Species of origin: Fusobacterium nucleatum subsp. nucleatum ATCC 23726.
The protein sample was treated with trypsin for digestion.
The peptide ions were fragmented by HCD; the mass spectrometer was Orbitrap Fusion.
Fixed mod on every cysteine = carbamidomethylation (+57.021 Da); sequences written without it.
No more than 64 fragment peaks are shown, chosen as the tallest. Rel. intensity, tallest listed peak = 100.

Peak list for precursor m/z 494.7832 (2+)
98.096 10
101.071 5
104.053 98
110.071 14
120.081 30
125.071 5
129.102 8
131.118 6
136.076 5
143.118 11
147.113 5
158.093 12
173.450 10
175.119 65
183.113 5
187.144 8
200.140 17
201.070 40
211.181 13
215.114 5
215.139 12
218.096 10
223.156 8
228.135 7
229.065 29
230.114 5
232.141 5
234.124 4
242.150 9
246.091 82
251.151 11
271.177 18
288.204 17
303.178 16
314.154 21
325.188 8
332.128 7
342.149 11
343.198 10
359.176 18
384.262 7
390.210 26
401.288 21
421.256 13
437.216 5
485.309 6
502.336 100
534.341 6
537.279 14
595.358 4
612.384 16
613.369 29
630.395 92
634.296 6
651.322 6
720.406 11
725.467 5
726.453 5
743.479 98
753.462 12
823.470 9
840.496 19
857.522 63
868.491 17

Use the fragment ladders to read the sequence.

Precursor m/z 494.7832 at 2+ works out to 987.552 Da neutral mass.

The y ions, taken from the C-terminus, build up from water plus a proton (19.018):
y1 175.119: +156.101 = R
y2 288.204: +113.085 = L/I
y3 401.288: +113.084 = L/I
y4 502.336: +101.048 = T
y5 630.395: +128.059 = Q
y6 743.479: +113.084 = L/I
y7 857.522: +114.043 = N
The last y ion falls 131.04 short of MH+, which corresponds to M

Stepping through the b ions from the N-terminus, beginning from a proton (1.007):
b2 246.091: +245.084 = possibly M + N
b3 359.176: +113.085 = L/I

Match: MNLQTLLR, calculated mass 987.554 Da. The masses do not tell L from I, so that choice is not read from the ladders.

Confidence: very high
Fragment annotation: 175.12 = y(1), 288.20 = y(2), 401.29 = y(3), 502.34 = y(4), 630.40 = y(5), 743.48 = y(6), 857.52 = y(7), 246.09 = b(2), 359.18 = b(3), 158.09 = y(1)-NH3, 271.18 = y(2)-NH3, 384.26 = y(3)-NH3, 485.31 = y(4)-NH3, 612.38 = y(5)-H2O, 613.37 = y(5)-NH3, 725.47 = y(6)-H2O, 726.45 = y(6)-NH3, 840.50 = y(7)-NH3, 229.07 = b(2)-NH3, 342.15 = b(3)-NH3, 218.10 = a(2), 187.14 = internal TL-CO, 200.14 = internal NL-CO, 215.14 = internal TL, 228.14 = internal NL, 230.11 = internal QT, 242.15 = internal LQ, 325.19 = internal LQT-H2O, 343.20 = internal LQT, 101.07 = imm(Q), 104.05 = imm(M)
Apparently also in the isolation window: GLIHIGEINFSAGR/3 at m/z 495.27, with 232.14 = y(2), 303.18 = y(3), 390.21 = y(4), 421.26 = b(4), 534.34 = b(5), 537.28 = y(5), 651.32 = y(6), 720.41 = b(7)